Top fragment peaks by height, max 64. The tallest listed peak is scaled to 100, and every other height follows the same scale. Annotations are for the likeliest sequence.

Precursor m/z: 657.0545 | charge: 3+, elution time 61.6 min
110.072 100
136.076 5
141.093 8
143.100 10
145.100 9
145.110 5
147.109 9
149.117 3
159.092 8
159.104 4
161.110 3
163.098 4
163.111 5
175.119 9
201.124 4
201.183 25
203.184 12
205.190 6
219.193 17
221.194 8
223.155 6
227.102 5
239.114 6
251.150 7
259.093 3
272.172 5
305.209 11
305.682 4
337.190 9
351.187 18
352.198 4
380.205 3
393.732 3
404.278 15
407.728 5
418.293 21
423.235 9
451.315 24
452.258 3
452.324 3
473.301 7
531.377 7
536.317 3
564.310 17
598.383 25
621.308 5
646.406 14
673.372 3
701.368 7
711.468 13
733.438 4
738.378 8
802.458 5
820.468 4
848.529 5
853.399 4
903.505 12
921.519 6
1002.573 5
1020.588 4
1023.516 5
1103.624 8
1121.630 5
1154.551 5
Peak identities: y1 451.32, y2 598.38, y3 711.47, y4 848.53, b1 418.29, b2 531.38, b3 646.41, b4 733.44, b5 820.47, b6 921.52, b7 1020.59, b8 1121.63, b5-H2O 802.46, b6-H2O 903.51, b7-H2O 1002.57, b8-H2O 1103.62, int. TV 201.12, int. HL-CO 223.16, int. TH 239.11, int. HL 251.15, int. THL 352.20, imm(H) 110.07, tag ion 305.21
Proposed sequence: [iTRAQ8plex]-LLDSSTVTHLFK[iTRAQ8plex]
Posterior probability: 99%
PTMs: an iTRAQ 8-plex tag on the N-terminus and an iTRAQ 8-plex tag on K12
Formula: C76[13C]14H149N21[15N]2O25
Calculated monoisotopic mass: 1968.1505 Da
Precursor mass error: -4.5 ppm
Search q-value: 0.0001
From protein: Proteasome subunit alpha type-6 (PSMA6, P60900)
Taxon: Homo sapiens
Precursor neutral mass: 1968.142 Da

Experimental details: Organism(s): Homo sapiens. Sample details: material: uterosacral ligament connective tissue. Peptides were produced with trypsin as the protease. Data acquired on Q Exactive.